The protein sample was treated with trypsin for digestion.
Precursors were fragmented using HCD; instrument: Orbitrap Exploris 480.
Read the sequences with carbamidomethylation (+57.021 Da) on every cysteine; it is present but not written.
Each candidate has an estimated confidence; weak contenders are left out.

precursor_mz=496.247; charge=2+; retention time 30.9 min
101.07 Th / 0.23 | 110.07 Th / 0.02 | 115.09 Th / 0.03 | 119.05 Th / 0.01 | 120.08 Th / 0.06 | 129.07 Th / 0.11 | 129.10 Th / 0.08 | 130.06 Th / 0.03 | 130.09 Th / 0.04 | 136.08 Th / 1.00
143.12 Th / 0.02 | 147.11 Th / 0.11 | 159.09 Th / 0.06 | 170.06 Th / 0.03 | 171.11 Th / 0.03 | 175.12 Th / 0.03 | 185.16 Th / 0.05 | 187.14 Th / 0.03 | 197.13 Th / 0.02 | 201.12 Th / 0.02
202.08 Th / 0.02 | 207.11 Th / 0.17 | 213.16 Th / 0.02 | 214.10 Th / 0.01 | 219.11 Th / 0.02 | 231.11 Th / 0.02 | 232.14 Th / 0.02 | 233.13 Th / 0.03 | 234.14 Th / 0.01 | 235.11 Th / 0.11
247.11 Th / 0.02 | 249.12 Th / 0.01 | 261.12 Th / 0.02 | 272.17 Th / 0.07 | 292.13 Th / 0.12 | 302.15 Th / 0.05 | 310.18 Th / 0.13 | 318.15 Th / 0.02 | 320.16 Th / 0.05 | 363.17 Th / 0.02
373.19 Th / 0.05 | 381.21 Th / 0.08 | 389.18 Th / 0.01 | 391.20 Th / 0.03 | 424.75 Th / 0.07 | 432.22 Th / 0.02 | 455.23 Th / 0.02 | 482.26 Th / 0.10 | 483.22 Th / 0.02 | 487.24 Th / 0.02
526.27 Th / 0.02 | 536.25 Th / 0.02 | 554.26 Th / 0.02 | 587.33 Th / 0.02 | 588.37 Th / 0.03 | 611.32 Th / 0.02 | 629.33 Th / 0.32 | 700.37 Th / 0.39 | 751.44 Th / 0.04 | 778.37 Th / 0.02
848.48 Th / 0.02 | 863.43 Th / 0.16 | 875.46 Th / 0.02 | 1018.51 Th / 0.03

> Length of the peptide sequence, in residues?
9 residues in total.

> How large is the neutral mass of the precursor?
The neutral mass is 990.479 Da, from (m/z − 1.00728) × 2.

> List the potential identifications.
GAYAFTAYK, 0.99

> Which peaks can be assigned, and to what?
mz,ion
147.11,y1
310.18,y2
381.21,y3
482.26,y4
629.33,y5
700.37,y6
863.43,y7
432.22,y7 2+
129.07,b2
292.13,b3
363.17,b4
129.10,y1-H2O
130.09,y1-NH3
611.32,y5-H2O
101.07,a2
487.24,precursor-H2O 2+
207.11,int. AY-CO
219.11,int. AF
231.11,int. FT-H2O
235.11,int. AY
249.12,int. FT
302.15,int. AFT-H2O
320.16,int. AFT
391.20,int. AFTA
483.22,int. YAFT
120.08,immonium F
136.08,immonium Y

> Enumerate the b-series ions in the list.
b2, b3 and b4.

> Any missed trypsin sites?
No.

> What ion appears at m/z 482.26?
The ion y4 gives the peak at m/z 482.26; it corresponds to the last 4 residues (TAYK), charge 1+.